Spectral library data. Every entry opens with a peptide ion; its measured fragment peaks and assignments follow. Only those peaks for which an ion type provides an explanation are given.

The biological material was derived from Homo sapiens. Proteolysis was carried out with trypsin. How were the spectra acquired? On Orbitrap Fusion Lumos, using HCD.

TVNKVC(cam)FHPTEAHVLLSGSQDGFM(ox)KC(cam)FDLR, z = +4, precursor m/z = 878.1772
(110.071, 331) [Imm-H]
(120.081, 119) [Imm-F]
(173.128, 644) [a2]
(175.119, 145) [y1]
(201.124, 179) [b2]
(209.140, 52) [int. HV-CO]
(213.160, 42) [int. VL]
(237.135, 42) [int. HV]
(243.145, 199) [int. NK]
(285.136, 50) [int. FH]
(288.204, 1000) [y2]
(308.172, 41) [int. AHV]
(315.166, 45) [b3]
(342.213, 44) [int. VNK]
(403.232, 46) [y3]
(445.167, 90) [int. C(cam)FH]
(524.321, 53) [b5-H2O]
(525.313, 45) [b5-NH3]
(536.249, 99) [int. PTEAH]
(542.332, 94) [b5]
(544.236, 51) [int. VC(cam)FH]
(550.302, 84) [y4]
(635.317, 105) [int. PTEAHV]
(692.837, 41) [b12^2]
(693.334, 50) [b12^2 iso1]
(710.334, 217) [y5]
(761.370, 98) [b13^2]
(800.372, 53) [y14-CH4SO^2]
(810.905, 65) [b14^2]
(832.369, 52) [y14^2]
(838.424, 156) [y6]
(842.413, 42) [b23^3]
(921.464, 141) [y7-CH4SO]
(958.496, 56) [b17-H2O^2]
(985.469, 42) [y7]
(986.488, 134) [b8]
(1125.554, 180) [y9-CH4SO]
(1189.561, 86) [y9]
(1240.584, 98) [y10-CH4SO]
(1384.668, 56) [b12]
(1512.699, 53) [y13-CH4SO]
(1599.722, 84) [y14-CH4SO]
Estimated confidence: 0.99